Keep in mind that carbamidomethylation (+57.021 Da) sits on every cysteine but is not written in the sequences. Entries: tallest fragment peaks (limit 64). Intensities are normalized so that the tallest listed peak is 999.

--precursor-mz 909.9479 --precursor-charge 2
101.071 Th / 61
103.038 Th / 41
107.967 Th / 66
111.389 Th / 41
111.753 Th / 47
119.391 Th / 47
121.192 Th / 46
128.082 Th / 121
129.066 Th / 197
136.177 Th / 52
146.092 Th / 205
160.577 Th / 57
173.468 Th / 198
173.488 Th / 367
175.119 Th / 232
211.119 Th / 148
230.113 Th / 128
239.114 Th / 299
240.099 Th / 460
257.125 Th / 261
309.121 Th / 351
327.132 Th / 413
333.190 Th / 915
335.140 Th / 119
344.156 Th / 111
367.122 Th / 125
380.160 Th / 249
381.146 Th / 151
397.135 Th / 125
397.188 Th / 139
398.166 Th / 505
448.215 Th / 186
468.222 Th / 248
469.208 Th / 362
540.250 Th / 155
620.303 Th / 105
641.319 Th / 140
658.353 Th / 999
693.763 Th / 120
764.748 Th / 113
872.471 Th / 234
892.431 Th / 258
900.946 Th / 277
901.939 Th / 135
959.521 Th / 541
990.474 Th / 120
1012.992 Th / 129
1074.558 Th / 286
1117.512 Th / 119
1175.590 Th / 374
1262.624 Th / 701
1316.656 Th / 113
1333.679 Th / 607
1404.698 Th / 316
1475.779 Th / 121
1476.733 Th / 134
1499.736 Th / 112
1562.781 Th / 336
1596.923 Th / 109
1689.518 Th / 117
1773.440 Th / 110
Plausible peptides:
- QQSAAASTDSK[hydroxyisobutyryl]PIDASR 0.90
Mods: hydroxyisobutyrylation on K11
Formula: C73H123N23O31
Error: +3.1 ppm
Matched intensity: 67%
Backbone bonds with an ion: 13 of 16
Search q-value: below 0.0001
Observed mass: 1817.881 Da
Matched peaks:
y6+	658.353
y3+	333.190
y11+	1262.624
y12+	1333.679
y8+	959.521
b4-NH3+	398.166
b2-NH3+	240.099
b3-NH3+	327.132
y10+	1175.590
b5-NH3+	469.208
y15+	1562.781
y13+	1404.698
b2-H2O+	239.114
y9+	1074.558
precursor-H2O++	900.946
b2+	257.125
b5-H2O+	468.222
y7+	872.471
y1+	175.119
y4+	448.215
b6-NH3+	540.250
y6-NH3+	641.319
b4-H2O+	397.188
internal SAA	230.113
y12-NH3+	1316.656
b3+	344.156
a1+	101.071

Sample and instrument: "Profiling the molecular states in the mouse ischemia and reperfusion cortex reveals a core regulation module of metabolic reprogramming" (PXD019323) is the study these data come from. Sample organism: Mus musculus. The digestion used trypsin. Data were collected with HCD fragmentation on Q Exactive Plus.